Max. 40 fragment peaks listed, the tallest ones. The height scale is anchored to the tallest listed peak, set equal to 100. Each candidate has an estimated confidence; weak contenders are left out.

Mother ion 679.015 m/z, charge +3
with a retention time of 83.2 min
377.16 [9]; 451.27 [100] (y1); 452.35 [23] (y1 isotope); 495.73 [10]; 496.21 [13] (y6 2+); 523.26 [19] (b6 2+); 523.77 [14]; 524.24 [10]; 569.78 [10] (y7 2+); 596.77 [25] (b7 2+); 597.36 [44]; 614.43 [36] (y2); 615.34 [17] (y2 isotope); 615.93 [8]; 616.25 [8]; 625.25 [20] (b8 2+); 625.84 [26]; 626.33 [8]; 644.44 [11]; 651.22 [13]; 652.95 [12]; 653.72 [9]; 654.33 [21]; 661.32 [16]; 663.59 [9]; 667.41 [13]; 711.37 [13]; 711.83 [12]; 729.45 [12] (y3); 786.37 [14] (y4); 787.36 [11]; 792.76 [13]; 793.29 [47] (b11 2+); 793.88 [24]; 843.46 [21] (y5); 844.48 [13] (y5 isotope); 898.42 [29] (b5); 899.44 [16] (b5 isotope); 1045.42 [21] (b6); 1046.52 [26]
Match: (tmtpro)-EYSDVFFGGDYK(tmtpro)
Assignment confidence: 0.99
PTMs: a TMTpro tag on the N-terminus and a TMTpro tag on K12
Formula: C83[13C]14H137N15[15N]4O28
Explained intensity: 56%
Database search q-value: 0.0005
Protein's organism: Streptomyces formicae
Neutral mass: 2034.023 Da

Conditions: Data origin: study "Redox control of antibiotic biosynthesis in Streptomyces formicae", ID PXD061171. The sample was taken from Streptomyces formicae. Proteins were digested with trypsin. Spectra were recorded on Orbitrap Eclipse using CID fragmentation. Expect fragment mass errors of up to 0.5 m/z.